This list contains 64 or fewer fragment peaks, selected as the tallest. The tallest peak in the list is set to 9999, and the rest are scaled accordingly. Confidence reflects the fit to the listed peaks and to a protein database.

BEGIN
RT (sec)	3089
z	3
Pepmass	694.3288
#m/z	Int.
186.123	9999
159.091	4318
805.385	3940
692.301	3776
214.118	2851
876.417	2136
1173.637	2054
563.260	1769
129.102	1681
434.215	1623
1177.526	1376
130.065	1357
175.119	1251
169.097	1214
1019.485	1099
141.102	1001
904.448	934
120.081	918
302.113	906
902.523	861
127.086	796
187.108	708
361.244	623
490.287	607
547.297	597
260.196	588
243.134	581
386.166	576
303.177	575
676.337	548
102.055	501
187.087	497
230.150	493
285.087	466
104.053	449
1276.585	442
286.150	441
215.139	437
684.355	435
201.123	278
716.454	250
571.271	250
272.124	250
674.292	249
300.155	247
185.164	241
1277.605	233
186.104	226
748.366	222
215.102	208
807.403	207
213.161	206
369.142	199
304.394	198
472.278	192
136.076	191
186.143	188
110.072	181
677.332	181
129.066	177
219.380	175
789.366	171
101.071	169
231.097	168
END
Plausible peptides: {"AGPAHLEEAWDVLEEMQR": "99%"}
Formula: C90H137N25O30S
Precursor mass error: -1.8 ppm
Bond coverage: 13 of 17
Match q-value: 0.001
Precursor neutral mass: 2079.965 Da
Residues whose order the peaks leave open: A1-G2, P3-H5, E15-M16
Peaks accounted for: 101.071 a2; 102.055 imm E; 104.053 imm M; 110.072 imm H; 129.066 b2; 141.102 int. PA-CO; 159.091 imm W; 169.097 int. PA; 175.119 y1; 185.164 int. VL-CO; 187.108 int. DV-CO; 213.161 int. VL; 215.102 int. DV; 215.139 int. LE-CO; 243.134 int. LE; 286.150 y2-NH3; 302.113 int. WD; 303.177 y2; 434.215 b5; 547.297 b6; 563.260 y4; 674.292 y5-H2O; 676.337 b7; 692.301 y5; 805.385 b8; 876.417 b9; 904.448 y7; 1019.485 y8; 1177.526 b11; 1276.585 b12

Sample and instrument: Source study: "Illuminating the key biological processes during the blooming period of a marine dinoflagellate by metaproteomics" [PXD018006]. Origin (species): Prorocentrum donghaiense. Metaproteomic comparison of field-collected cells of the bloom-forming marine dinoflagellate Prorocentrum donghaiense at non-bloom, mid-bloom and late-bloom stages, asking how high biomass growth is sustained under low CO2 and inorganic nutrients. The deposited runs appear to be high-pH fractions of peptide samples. Sample conditions: material: cells (field phytoplankton); setting: coastal sea, dinoflagellate bloom area; extract: tryptic peptides, high-pH reversed-phase fraction. Protease: trypsin. The mass spectrometer used was Q Exactive HF, with HCD as the fragmentation method.